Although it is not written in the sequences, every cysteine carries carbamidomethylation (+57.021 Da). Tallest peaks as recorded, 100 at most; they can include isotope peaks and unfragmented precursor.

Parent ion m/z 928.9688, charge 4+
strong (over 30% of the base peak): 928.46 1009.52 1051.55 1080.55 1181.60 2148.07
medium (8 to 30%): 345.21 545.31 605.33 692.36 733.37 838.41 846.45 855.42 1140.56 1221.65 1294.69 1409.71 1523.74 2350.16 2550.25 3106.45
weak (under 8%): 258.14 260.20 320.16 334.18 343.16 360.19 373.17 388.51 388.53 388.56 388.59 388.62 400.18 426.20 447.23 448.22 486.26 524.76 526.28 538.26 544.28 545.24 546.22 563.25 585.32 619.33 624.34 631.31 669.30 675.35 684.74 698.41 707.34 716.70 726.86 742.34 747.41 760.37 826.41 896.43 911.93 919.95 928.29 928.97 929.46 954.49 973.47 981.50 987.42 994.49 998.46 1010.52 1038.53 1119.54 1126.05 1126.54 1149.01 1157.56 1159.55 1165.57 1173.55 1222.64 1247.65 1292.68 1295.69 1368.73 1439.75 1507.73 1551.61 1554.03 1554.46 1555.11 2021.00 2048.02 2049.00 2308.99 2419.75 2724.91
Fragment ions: int(SGI) (258.14), y3 (345.21), int(PVY) (360.19), int(SGID) (373.17), int(PVYS) (447.23), y9 2+ (526.28), int(PVYSP) (544.28), b6 (585.32), y5 (605.33), y6 (692.36), b7 (698.41), int(PVYSPY) (707.34), b20 3+ (716.70), b21 3+ (760.37), y7-NH3 (838.41), y7 (855.42), p 4+ (928.97), y8 (954.49), y9 (1051.55), y11 (1221.65), y11 iso1 (1222.64), y12 (1292.68), b20 (2148.07), b22 (2350.16)
Ranked matches: {"VSGIDIIITGDTHHLFGNEQMAAAGLPVYSPYPTK": 0.90}
Modifications: none | Error: -3.9 ppm | Intensity explained: 36% | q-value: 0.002
Another precursor seems to contribute: YGINDLTAYLNNNMIK (2+), giving y2 (260.20), b3 (334.18), b4 (448.22), b5 (563.25), y5 (619.33), y6 (733.37), y7 (846.45), y8 (1009.52), y9 (1080.55), y10 (1181.60), y12 (1409.71), y13 (1523.74)

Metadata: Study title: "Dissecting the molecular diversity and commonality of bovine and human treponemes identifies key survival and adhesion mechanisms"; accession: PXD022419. Experimental condition: organism: Treponema phagedenis; material: cell pellet. Digestion was done with trypsin. The measurements were made on Q Exactive.